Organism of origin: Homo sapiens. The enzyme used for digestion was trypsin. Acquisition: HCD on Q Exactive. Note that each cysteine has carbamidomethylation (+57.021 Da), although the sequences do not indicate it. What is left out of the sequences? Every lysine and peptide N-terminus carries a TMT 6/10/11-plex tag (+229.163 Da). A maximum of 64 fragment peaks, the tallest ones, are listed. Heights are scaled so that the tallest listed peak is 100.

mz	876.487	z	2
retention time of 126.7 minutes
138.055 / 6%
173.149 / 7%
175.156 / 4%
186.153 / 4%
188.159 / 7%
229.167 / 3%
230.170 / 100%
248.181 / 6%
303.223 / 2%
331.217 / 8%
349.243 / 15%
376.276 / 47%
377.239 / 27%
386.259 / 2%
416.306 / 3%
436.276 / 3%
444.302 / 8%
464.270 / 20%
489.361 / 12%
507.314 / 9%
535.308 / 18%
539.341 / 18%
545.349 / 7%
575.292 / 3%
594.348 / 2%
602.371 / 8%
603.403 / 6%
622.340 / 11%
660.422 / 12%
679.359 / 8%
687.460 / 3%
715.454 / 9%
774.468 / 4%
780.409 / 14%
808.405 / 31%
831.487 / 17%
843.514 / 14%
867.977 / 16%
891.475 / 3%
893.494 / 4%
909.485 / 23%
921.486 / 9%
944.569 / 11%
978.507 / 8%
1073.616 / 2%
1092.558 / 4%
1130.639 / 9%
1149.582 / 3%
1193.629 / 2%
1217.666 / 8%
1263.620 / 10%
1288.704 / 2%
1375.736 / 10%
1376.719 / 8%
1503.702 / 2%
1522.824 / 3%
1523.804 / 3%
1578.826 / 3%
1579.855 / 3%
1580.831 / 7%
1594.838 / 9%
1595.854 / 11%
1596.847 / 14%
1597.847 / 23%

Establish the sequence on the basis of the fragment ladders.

Neutral mass 1750.959 Da (precursor m/z 876.487, 2+).

Reading the y ions from the C-terminus, with water plus a proton (19.018) as the start:
y1 376.276: +357.258 = K(+229.16)
y2 489.361: +113.085 = L/I
y3 603.403: +114.042 = N
y4 660.422: +57.019 = G
y5 774.468: +114.046 = N
y6 831.487: +57.019 = G
y7 944.569: +113.082 = L/I
y8 1073.616: +129.047 = E
y9 1130.639: +57.023 = G
y10 1217.666: +87.027 = S
y11 1288.704: +71.038 = A
y12 1375.736: +87.032 = S
Interval from the last y ion to the full peptide (MH+): 376.23 = F with the terminal +229.16

Take a proton (1.007) as the start and read the b series from the N-terminus:
b1 377.239: +376.232 = F with the terminal +229.16
b2 464.270: +87.031 = S
b3 535.308: +71.038 = A
b4 622.340: +87.032 = S
b5 679.359: +57.019 = G
b6 808.405: +129.046 = E
b7 921.486: +113.081 = L/I
b8 978.507: +57.021 = G
b9 1092.558: +114.051 = N
b10 1149.582: +57.024 = G
b11 1263.620: +114.038 = N
Going from the last b ion to the whole peptide (MH+ minus water): 470.34 = a gap that fits K(+229.16) + L/I (order open)

Record: peptide FSASGELGNGNIK, matched; mass 1750.962 Da, calculated. Caveat: nothing in these steps tells L from I.

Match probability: 0.99
Assigned peaks: 230.170 is whole tag; 376.276 is y1; 808.405 is b6; 377.239 is b1; 464.270 is b2; 535.308 is b3; 831.487 is y6; 867.977 is p-NH3²⁺; 349.243 is a1; 780.409 is a6; 489.361 is y2; 660.422 is y4; 944.569 is y7; 622.340 is b4; 1263.620 is b11; 1375.736 is y12; 921.486 is b7; 507.314 is a3; 1130.639 is y9; 1217.666 is y10; 679.359 is b5; 978.507 is b8; 603.403 is y3; 774.468 is y5; 1092.558 is b9; 893.494 is a7; 436.276 is a2; 1149.582 is b10; 1073.616 is y8; 1288.704 is y11; 594.348 is a4